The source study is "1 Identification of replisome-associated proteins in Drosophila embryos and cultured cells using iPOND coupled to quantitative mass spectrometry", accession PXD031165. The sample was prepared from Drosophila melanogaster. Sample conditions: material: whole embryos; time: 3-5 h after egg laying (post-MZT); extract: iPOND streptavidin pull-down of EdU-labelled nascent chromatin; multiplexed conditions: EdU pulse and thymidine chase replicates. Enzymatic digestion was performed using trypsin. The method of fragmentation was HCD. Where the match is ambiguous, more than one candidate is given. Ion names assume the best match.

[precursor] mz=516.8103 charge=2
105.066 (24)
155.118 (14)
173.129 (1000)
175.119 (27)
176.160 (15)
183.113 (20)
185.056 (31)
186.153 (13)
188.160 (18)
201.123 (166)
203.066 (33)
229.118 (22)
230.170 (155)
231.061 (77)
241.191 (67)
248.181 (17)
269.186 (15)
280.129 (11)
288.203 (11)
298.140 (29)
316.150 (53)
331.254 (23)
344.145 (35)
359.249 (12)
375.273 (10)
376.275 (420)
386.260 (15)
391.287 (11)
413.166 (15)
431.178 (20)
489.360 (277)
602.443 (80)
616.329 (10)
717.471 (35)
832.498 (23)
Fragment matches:
- a2, 173.129
- y1, 376.275
- y2, 489.360
- b2, 201.123
- tag ion, 230.170
- y3, 602.443
- int. DD, 231.061
- b3, 316.150
- int. LDD, 344.145
- y4, 717.471
- int. DD-28, 203.066
- b3-18, 298.140
- y5, 832.498
- int. LD, 229.118
- b4, 431.178
- b2-18, 183.113
- b4-18, 413.166
- y1-17, 359.249
Best hit: SLDDIIK(+229.16)
Confidence: 80%
Alternatives: SIDDLIK(+229.16) [5%]; SIDDIIK(+229.16) [5%]; SLDDLLK(+229.16) [5%]